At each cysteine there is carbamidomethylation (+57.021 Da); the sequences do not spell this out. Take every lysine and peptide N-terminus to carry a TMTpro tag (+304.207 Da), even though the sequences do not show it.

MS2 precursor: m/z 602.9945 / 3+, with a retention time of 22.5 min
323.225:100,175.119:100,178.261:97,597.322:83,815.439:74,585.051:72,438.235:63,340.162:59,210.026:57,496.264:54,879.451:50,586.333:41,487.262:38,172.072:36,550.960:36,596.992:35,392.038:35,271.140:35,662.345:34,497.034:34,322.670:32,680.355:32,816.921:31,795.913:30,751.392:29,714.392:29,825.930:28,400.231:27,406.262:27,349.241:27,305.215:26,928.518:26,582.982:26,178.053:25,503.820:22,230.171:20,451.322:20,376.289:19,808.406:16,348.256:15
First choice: GSGSSAQITQVSPQR
Certainty: secure
PTMs: only the fixed ones | Chemical formula: C68[13C]7H128N22[15N]2O27 | Precursor mass error: +3.3 ppm | Bonds covered: 9 of 14 | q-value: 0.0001 | Protein match: Integrin beta-3 (Itgb3, O54890) | Residues: 98-112 | Organism: Mus musculus | Precursor neutral mass: 1805.962 Da
Explained peaks: 175.119 (y1); 305.215 (cleaved tag); 400.231 (y3); 487.262 (y4); 586.333 (y5); 596.992 (precursor-H2O 3+); 597.322 (precursor-NH3 3+); 662.345 (b5-H2O); 680.355 (b5); 714.392 (y6); 751.392 (b6); 815.439 (y7); 879.451 (b7); 928.518 (y8)

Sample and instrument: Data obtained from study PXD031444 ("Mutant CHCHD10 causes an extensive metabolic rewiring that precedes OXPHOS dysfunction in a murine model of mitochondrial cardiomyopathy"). Derived from Mus musculus. Sample details: material: heart. The proteins were cleaved with trypsin. How were the spectra acquired? On Orbitrap Fusion Lumos, using HCD.